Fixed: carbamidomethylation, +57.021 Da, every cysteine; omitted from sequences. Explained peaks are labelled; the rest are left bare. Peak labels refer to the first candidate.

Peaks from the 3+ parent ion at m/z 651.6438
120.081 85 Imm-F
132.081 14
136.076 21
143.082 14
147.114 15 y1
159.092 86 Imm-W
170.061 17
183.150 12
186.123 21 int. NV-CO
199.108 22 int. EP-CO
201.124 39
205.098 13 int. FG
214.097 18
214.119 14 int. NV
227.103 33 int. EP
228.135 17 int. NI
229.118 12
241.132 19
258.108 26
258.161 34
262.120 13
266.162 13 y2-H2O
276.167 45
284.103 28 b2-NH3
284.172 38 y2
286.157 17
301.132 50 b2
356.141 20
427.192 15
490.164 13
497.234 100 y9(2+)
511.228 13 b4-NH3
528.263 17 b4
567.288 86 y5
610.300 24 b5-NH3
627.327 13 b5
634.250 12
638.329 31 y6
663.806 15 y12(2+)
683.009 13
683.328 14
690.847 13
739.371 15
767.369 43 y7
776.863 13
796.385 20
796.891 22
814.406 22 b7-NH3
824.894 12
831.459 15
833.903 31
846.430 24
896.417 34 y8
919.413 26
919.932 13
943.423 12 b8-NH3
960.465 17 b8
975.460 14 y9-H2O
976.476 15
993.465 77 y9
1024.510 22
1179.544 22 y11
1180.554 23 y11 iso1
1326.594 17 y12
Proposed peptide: WNINVFGEPEEAPADHK
ID confidence: high
Lower-ranked matches: none in contention
PTMs: none | Elemental formula: C88H125N23O28 | Intensity explained: 62% | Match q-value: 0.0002 | Neutral mass: 1951.910 Da | Stretches of unproven order: W1-N2, I3-N4, G7-E8, P13-D15

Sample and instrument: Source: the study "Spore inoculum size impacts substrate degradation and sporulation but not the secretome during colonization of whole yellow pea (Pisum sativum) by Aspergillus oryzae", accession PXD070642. Organisms in this study: Lathyrus oleraceus and Aspergillus oryzae RIB40. Experimental condition: material: aqueous extract of colonized pea; time: 7 days; medium: whole yellow pea (solid-state fermentation). The protease used was trypsin. Instrument | Orbitrap Exploris 480.